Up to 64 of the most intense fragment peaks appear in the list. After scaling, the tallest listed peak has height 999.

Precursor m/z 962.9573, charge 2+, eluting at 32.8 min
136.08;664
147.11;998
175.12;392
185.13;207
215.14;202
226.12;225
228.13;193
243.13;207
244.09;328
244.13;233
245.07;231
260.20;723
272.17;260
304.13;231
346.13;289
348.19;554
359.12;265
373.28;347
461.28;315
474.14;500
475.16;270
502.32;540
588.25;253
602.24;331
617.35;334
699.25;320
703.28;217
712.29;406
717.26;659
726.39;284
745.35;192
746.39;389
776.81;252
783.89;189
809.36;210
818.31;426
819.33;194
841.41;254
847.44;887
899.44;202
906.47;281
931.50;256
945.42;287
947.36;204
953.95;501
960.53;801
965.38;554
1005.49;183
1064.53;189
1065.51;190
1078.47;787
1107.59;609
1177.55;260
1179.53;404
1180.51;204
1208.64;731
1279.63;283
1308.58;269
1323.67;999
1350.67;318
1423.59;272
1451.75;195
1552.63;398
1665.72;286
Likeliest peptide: AGDDDKDTFLTEDELIK, probability 99%
Modified residues: none
Molecular formula: C82H129N19O34
Calculated mass: 1923.8949 Da
Mass error: +2.7 ppm
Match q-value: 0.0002
Residues the ladder does not order: A1-D3
Assigned peaks:
136.08;664 = ?
147.11;998 = y1
175.12;392 = ?
185.13;207 = ?
215.14;202 = int. LT
226.12;225 = ?
228.13;193 = ?
243.13;207 = int. EL
244.09;328 = b3
244.13;233 = int. DK
245.07;231 = int. ED
260.20;723 = y2
272.17;260 = ?
304.13;231 = ?
346.13;289 = int. TED
348.19;554 = ?
359.12;265 = b4
373.28;347 = y3
461.28;315 = ?
474.14;500 = b5
475.16;270 = ?
502.32;540 = y4
588.25;253 = ?
602.24;331 = b6
617.35;334 = y5
699.25;320 = b7-H2O
703.28;217 = b13-H2O++
712.29;406 = b13++
717.26;659 = b7
726.39;284 = y12++
745.35;192 = ?
746.39;389 = y6
776.81;252 = b14++
783.89;189 = y13++
809.36;210 = ?
818.31;426 = b8
819.33;194 = ?
841.41;254 = y14++
847.44;887 = y7
899.44;202 = ?
906.47;281 = ?
931.50;256 = ?
945.42;287 = ?
947.36;204 = b9-H2O
953.95;501 = precursor-H2O++
960.53;801 = y8
965.38;554 = b9
1005.49;183 = ?
1064.53;189 = ?
1065.51;190 = ?
1078.47;787 = b10
1107.59;609 = y9
1177.55;260 = ?
1179.53;404 = b11
1180.51;204 = ?
1208.64;731 = y10
1279.63;283 = ?
1308.58;269 = b12
1323.67;999 = y11
1350.67;318 = ?
1423.59;272 = b13
1451.75;195 = y12
1552.63;398 = b14
1665.72;286 = b15

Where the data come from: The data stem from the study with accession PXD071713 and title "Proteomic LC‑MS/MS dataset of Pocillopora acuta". Sampled organism(s): Pocillopora acuta. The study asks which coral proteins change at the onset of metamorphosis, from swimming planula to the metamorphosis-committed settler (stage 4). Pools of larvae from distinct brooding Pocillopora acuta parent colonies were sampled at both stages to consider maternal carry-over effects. The sample: material: whole larvae (pool of 10); time: stage 4 settler. The protein sample was treated with trypsin for digestion. MS instrument: Q Exactive HF | fragmentation: HCD.